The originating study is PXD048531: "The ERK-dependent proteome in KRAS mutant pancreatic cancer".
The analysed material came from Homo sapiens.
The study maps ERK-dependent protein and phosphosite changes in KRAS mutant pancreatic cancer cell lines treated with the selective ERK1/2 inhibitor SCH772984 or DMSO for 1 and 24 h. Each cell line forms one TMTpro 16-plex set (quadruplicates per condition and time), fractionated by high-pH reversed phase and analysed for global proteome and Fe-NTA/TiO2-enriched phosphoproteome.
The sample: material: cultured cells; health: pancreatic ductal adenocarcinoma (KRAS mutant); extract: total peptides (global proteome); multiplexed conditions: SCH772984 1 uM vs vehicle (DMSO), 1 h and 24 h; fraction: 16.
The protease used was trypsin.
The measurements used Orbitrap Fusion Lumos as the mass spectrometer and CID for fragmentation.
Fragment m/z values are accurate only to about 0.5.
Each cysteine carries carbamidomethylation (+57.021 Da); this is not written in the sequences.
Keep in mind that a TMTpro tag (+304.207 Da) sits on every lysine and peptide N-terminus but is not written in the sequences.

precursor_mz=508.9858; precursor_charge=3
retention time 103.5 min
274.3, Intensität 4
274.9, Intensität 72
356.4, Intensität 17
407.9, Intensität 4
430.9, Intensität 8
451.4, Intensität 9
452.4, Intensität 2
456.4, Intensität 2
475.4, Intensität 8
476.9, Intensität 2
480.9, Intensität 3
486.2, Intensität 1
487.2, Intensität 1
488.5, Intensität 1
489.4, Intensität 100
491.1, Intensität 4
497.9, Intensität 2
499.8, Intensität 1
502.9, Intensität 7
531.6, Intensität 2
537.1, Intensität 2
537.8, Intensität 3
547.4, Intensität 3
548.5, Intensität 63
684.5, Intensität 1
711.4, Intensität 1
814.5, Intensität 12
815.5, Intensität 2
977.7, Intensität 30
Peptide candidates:
1. ILPWYPK	strong
Theoretical neutral mass: 1523.9361 Da
Observed mass: 1523.936 Da
Labelled peaks:
274.3, Intensität 4 = unknown
274.9, Intensität 72 = y2^2
356.4, Intensität 17 = y3^2
407.9, Intensität 4 = b4^2
430.9, Intensität 8 = unknown
451.4, Intensität 9 = y1
452.4, Intensität 2 = y1 13C
456.4, Intensität 2 = unknown
475.4, Intensität 8 = unknown
476.9, Intensität 2 = unknown
480.9, Intensität 3 = unknown
486.2, Intensität 1 = unknown
487.2, Intensität 1 = unknown
488.5, Intensität 1 = unknown
489.4, Intensität 100 = b5^2
491.1, Intensität 4 = unknown
497.9, Intensität 2 = y5^2
499.8, Intensität 1 = unknown
502.9, Intensität 7 = unknown
531.6, Intensität 2 = b2
537.1, Intensität 2 = unknown
537.8, Intensität 3 = b6^2
547.4, Intensität 3 = unknown
548.5, Intensität 63 = y2
684.5, Intensität 1 = unknown
711.4, Intensität 1 = unknown
814.5, Intensität 12 = b4
815.5, Intensität 2 = b4 13C
977.7, Intensität 30 = b5